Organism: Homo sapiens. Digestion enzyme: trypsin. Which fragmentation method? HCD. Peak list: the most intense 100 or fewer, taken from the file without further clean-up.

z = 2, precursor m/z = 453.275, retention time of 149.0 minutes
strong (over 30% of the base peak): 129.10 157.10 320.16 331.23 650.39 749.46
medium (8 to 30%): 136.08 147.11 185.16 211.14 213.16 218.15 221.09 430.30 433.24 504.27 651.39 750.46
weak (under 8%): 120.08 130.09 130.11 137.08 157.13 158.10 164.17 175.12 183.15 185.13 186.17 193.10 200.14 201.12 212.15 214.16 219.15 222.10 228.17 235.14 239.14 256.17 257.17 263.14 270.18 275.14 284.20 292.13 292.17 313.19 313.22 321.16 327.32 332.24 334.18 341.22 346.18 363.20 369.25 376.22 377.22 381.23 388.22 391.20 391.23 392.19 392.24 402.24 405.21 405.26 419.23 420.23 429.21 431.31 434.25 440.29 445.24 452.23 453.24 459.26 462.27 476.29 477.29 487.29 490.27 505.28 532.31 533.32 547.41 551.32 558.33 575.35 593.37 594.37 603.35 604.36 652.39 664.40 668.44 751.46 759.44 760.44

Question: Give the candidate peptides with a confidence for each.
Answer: [+43.0058]-IVGYVLAK
Conf.: confident

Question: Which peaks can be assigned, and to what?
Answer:
129.10 → a1
130.09 → y1-NH3
130.11 → a1 isotope
136.08 → Imm-Y
137.08 → Imm-Y isotope
147.11 → y1
157.10 → b1
157.13 → internal LA-CO
158.10 → b1 isotope
185.13 → internal LA
185.16 → internal VL-CO
186.17 → internal VL-CO isotope
193.10 → internal GY-CO
200.14 → y2-H2O
201.12 → y2-NH3
213.16 → internal VL
214.16 → internal VL isotope
218.15 → y2
219.15 → y2 isotope
221.09 → internal GY
222.10 → internal GY isotope
228.17 → a2
235.14 → internal YV-CO
256.17 → b2
257.17 → b2 isotope
263.14 → internal YV
284.20 → internal VLA
313.19 → b3
313.22 → y3-H2O
320.16 → internal VGY
321.16 → internal VGY isotope
331.23 → y3
332.24 → y3 isotope
376.22 → internal YVL
419.23 → internal VGYV
420.23 → internal VGYV isotope
430.30 → y4
431.31 → y4 isotope
433.24 → internal GYVL
434.25 → internal GYVL isotope
593.37 → y5
594.37 → y5 isotope
650.39 → y6
651.39 → y6 isotope
652.39 → y6 2nd isotope
749.46 → y7
750.46 → y7 isotope
751.46 → y7 2nd isotope
759.44 → b7
760.44 → b7 isotope

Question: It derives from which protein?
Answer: N-alpha-acetyltransferase 10 (NAA10, P41227), residues 52 to 59 (other genes whose proteins hold it: 1).

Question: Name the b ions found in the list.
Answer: b1, b2, b3 and b7.

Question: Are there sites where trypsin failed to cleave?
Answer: No missed sites.

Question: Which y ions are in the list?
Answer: y1, y2, y3, y4, y5, y6 and y7.